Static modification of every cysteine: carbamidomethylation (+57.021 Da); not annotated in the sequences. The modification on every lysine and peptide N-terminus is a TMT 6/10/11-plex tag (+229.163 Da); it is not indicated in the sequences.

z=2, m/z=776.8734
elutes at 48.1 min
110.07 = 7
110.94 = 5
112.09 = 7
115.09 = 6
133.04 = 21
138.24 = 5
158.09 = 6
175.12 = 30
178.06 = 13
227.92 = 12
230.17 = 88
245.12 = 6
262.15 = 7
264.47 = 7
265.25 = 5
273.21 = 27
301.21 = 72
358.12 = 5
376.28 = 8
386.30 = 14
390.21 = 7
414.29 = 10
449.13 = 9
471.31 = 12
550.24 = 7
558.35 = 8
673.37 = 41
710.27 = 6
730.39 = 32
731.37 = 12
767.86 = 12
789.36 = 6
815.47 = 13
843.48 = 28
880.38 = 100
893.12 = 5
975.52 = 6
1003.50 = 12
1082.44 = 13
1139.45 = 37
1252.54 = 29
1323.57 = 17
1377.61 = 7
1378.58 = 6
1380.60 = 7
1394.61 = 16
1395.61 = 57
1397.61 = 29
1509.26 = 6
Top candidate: AIGSDGLCCQSR
Reliability: 0.99
Molecular formula: C58[13C]4H106N19[15N]O22S2
Theoretical neutral mass: 1551.7337 Da
Bond coverage: 11 of 11
Species: Homo sapiens
Stretches of unproven order: none
Peak identities: y1 (175.12) | y2 (262.15) | y3 (390.21) | y4 (550.24) | y5 (710.27) | y7 (880.38) | y9 (1082.44) | y10 (1139.45) | y11 (1252.54) | b1 (301.21) | b2 (414.29) | b3 (471.31) | b4 (558.35) | b5 (673.37) | b6 (730.39) | b7 (843.48) | b8 (1003.50) | y1-NH3 (158.09) | y2-NH3 (245.12) | a1 (273.21) | a2 (386.30) | p-H2O(2+) (767.86) | internal-CCQ (449.13) | imm(R-NH3) (112.09) | imm(C(cam)) (133.04) | whole tag (230.17)

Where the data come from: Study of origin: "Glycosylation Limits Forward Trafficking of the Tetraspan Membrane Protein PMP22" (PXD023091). Sample organism: Homo sapiens. Experimental condition: strain: HEK293; material: cell lysate; treatment: anti-myc co-immunoprecipitation (PMP22 bait); extract: anti-myc immunoprecipitate; method: TMT 6-plex, MudPIT LC-MS/MS. Proteolysis was carried out with trypsin. Peptide fragmentation: HCD.